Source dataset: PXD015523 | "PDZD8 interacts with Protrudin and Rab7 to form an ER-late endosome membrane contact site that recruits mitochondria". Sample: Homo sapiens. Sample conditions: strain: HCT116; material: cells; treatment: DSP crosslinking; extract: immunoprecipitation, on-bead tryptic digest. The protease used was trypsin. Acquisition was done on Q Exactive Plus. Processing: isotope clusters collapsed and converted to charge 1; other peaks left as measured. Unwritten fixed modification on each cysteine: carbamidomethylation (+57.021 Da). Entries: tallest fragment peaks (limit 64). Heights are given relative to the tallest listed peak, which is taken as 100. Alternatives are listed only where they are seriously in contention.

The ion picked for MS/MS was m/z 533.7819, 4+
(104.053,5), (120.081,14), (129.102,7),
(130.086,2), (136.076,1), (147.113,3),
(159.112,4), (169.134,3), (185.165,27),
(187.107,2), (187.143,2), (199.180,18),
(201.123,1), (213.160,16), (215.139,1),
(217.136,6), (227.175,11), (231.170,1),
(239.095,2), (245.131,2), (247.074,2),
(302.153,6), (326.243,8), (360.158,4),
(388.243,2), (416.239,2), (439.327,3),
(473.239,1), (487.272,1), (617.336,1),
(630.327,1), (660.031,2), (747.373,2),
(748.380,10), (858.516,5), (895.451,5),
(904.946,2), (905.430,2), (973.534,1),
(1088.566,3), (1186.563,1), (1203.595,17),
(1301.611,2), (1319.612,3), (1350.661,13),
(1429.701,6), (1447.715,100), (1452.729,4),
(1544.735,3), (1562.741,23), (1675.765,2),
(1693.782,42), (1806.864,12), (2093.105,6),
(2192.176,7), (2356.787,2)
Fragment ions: 147.113 is y(1), 617.336 is y(5), 858.516 is y(7), 973.534 is y(8), 487.272 is y(8)++, 1088.566 is y(9), 1203.595 is y(10), 1350.661 is y(11), 1447.715 is y(12), 1562.741 is y(13), 1693.782 is y(14), 1806.864 is y(15), 213.160 is b(2), 326.243 is b(3), 439.327 is b(4), 129.102 is y(1)-H2O, 130.086 is y(1)-NH3, 1186.563 is y(10)-NH3, 1429.701 is y(12)-H2O, 1544.735 is y(13)-H2O, 1675.765 is y(14)-H2O, 185.165 is a(2), 199.180 is int(II-CO), 217.136 is int(LM-CO), 227.175 is int(II), 245.131 is int(LM), 247.074 is int(MD), 360.158 is int(LMD), 473.239 is int(ILMD), 104.053 is Imm-M, 120.081 is Imm-F
Shortlist:
1. VIILMDPFDDDLKQRGEK (99%)
Elemental formula: C94H154N24O30S
Monoisotopic mass: 2131.0983 Da
Precursor error: +0.1 ppm
Matched intensity: 83%
Backbone bonds with an ion: 12 of 17
Organism: Homo sapiens
Stretches of unproven order: V1-I2, L12-K13, Q14-E17